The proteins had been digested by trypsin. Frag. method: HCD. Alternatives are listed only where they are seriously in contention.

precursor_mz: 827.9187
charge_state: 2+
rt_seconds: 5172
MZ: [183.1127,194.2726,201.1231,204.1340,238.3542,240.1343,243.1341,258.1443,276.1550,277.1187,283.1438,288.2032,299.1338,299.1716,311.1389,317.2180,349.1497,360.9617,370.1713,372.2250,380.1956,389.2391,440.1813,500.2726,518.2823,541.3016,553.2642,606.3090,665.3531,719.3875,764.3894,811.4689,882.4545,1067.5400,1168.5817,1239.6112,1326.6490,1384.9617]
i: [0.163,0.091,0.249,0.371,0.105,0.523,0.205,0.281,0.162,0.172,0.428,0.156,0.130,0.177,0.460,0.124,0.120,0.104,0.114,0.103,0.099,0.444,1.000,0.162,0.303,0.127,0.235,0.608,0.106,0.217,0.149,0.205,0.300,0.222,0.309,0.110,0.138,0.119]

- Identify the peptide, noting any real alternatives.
  1. VTGASATGQYISSDLGK (prob. 0.99)

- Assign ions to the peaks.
  b(2)-H2O	183.1127
b(2)	201.1231
y(2)	204.1340
b(3)-H2O	240.1343
b(3)	258.1443
y(3)	317.2180
internal GQY	349.1497
y(6)	606.3090
y(7)	719.3875
y(8)	882.4545
y(10)	1067.5400
y(11)	1168.5817
y(12)	1239.6112
y(13)	1326.6490